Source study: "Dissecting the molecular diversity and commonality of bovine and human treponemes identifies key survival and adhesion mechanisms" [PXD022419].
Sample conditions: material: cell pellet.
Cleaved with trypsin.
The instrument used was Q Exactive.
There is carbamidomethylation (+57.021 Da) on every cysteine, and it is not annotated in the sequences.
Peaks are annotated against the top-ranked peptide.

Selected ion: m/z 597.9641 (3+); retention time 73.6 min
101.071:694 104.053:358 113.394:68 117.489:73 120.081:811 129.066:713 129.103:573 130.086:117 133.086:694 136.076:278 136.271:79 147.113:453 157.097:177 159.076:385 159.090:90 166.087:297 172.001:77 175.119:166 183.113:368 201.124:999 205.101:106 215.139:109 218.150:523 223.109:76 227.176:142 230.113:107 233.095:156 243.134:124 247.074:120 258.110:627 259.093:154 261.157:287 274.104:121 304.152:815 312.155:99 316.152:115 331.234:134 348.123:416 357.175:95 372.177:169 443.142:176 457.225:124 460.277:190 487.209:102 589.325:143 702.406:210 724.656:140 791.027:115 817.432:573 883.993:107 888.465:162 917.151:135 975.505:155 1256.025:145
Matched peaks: 101.07 = a2; 104.05 = immonium M; 129.07 = b2; 129.10 = y1-H2O; 130.09 = y1-NH3; 147.11 = y1; 159.08 = int(SA); 201.12 = y2-NH3; 205.10 = int(TM-CO); 215.14 = int(LE-CO); 218.15 = y2; 230.11 = a3; 233.10 = int(TM); 243.13 = int(LE); 247.07 = int(MD); 258.11 = b3; 259.09 = int(EE); 274.10 = int(SAD); 316.15 = int(DIS); 331.23 = y3; 348.12 = int(TMD); 357.18 = b4; 372.18 = int(LEE); 460.28 = y4; 589.33 = y5; 702.41 = y6; 817.43 = y7; 888.47 = y8; 975.51 = y9
Rank 1: GAEVTMDISADLEELAK (99%)
Mods: none
Precursor mass error: +5.4 ppm
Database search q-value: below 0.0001
Observed mass: 1790.870 Da
Order not fixed by the main ion series: G1-A2, T5-I8